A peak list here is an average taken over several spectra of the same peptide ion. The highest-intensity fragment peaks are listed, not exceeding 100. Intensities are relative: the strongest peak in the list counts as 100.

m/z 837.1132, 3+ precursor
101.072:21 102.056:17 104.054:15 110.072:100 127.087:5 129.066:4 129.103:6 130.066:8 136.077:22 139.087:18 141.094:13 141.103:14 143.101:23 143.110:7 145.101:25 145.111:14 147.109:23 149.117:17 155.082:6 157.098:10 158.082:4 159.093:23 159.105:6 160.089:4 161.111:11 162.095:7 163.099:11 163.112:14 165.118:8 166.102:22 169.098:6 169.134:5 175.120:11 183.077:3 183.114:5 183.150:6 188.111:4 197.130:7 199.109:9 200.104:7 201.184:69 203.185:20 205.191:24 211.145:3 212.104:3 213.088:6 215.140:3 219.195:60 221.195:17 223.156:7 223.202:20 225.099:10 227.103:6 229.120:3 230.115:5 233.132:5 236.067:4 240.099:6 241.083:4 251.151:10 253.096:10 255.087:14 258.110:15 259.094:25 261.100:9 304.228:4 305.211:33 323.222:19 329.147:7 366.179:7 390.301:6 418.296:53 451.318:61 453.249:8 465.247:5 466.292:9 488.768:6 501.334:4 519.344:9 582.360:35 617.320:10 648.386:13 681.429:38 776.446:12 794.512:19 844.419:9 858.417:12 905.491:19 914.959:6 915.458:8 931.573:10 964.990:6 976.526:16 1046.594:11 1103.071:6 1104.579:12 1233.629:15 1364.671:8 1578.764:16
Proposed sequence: (itraq8)-ITEQEAQEMVDHLVMK(itraq8) 0.99
PTMs: an iTRAQ 8-plex tag on the N-terminus and an iTRAQ 8-plex tag on K16 | Chemical formula: C94[13C]14H181N27[15N]2O34S2 | Matched intensity: 42% | Source protein: Formate acetyltransferase 1 (pflB, P09373) | Position in protein: 297-312 | Taxon: Escherichia coli
Assigned peaks: 451.318 [y1], 582.360 [y2], 681.429 [y3], 794.512 [y4], 931.573 [y5], 466.292 [y5 2+], 1046.594 [y6], 418.296 [b1], 519.344 [b2], 648.386 [b3], 776.446 [b4], 905.491 [b5], 976.526 [b6], 1104.579 [b7], 1233.629 [b8], 1364.671 [b9], 1578.764 [b11], 858.417 [b12 2+], 914.959 [b13 2+], 501.334 [b2-H2O], 390.301 [a1], 329.147 [internal QEA], 366.179 [internal DHL], 465.247 [internal VDHL], 101.072 [imm Q], 102.056 [imm E], 104.054 [imm M], 110.072 [imm H], 305.211 [whole tag], 915.458 [b13 2+ iso1]

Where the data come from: The sample comes from Escherichia coli. These are HCD spectra.